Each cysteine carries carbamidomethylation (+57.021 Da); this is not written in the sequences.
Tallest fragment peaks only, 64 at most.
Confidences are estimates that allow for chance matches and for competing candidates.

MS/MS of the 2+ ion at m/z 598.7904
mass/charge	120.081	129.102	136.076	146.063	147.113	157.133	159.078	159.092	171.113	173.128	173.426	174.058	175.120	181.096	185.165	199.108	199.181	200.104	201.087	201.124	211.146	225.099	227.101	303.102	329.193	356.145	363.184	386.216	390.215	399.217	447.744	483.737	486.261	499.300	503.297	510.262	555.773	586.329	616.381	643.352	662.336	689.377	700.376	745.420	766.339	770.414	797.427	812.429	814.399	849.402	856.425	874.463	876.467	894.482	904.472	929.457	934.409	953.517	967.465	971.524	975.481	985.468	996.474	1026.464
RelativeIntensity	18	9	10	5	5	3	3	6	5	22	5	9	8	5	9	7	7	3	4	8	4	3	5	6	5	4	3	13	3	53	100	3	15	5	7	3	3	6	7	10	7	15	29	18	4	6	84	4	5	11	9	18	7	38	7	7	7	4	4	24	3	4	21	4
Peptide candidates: {"[Acetyl]-MEPPGGSLGPGR": "99%"}
Modified residues: acetylation on the N-terminus; Molecular formula: C50H81N15O17S; Precursor mass error: +0.6 ppm; Share of listed intensity explained: 57%; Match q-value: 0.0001; Source protein: Protein diaphanous homolog 1 (DIAPH1, O60610); Protein's organism: Homo sapiens; Neutral mass: 1195.566 Da
Peak labels: 175.12 [y1] | 329.19 [y3] | 386.22 [y4] | 499.30 [y5] | 586.33 [y6] | 643.35 [y7] | 700.38 [y8] | 797.43 [y9] | 399.22 [y9++] | 894.48 [y10] | 447.74 [y10++] | 174.06 [b1] | 303.10 [b2] | 390.22 [y9-H2O++] | 876.47 [y10-H2O] | 146.06 [a1] | 171.11 [LG internal] | 173.13 [SL-CO internal] | 199.11 [EP-CO internal] | 201.12 [SL internal] | 227.10 [EP internal]
Likely interfering peptide: ILPEEITNLR [z=2] - 503.30 [y4] | 616.38 [y5] | 745.42 [y6] | 874.46 [y7]

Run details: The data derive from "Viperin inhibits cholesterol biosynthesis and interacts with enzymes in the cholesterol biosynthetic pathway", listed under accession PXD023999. Sampled organism(s): Homo sapiens. The sample: strain: HEK293T; material: cells; genotype: 3x-FLAG-viperin overexpression; treatment: anti-FLAG pull-down; extract: anti-FLAG immunoprecipitation. Peptides were generated by digestion with trypsin. Spectra from Orbitrap Fusion, fragmentation method HCD.